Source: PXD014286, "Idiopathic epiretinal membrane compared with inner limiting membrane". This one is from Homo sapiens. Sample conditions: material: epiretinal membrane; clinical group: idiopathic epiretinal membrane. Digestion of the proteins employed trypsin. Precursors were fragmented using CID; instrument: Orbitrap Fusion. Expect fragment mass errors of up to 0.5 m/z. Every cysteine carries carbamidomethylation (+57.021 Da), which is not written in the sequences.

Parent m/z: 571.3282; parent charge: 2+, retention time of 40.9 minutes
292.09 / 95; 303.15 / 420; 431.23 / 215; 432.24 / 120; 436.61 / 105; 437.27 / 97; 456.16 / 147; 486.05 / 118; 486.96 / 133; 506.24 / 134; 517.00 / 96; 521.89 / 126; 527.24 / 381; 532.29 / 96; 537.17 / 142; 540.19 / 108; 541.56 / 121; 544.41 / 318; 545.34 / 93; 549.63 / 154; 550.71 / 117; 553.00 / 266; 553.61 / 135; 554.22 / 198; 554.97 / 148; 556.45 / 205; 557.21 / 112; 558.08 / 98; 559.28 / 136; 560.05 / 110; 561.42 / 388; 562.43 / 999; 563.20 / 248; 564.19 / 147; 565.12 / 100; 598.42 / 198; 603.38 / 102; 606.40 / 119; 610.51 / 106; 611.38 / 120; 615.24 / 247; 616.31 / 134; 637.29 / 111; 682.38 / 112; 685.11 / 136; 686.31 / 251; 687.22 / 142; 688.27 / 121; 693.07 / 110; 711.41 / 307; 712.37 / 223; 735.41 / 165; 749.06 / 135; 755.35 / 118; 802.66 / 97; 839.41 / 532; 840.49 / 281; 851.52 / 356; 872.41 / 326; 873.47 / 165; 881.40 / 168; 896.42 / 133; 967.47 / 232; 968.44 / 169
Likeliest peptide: GLVWAALQGAR (secure, 99%)
Mods: none | Formula: C52H84N16O13 | Monoisotopic mass: 1140.6404 Da | Precursor error: +1.3 ppm | Bonds covered: 8 of 10 | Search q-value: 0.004 | Source protein: Laminin subunit alpha-5 (LAMA5, O15230) | Neutral mass: 1140.642 Da
What each peak is: [(303.15, "y3"), (431.23, "y4"), (456.16, "b4"), (527.24, "b5"), (544.41, "y5"), (545.34, "y5 M+1"), (562.43, "p-18(2+)"), (615.24, "y6"), (686.31, "y7"), (687.22, "y7 M+1"), (711.41, "b7"), (839.41, "b8"), (840.49, "b8 M+1"), (872.41, "y8"), (873.47, "y8 M+1"), (896.42, "b9"), (967.47, "b10"), (968.44, "b10 M+1")]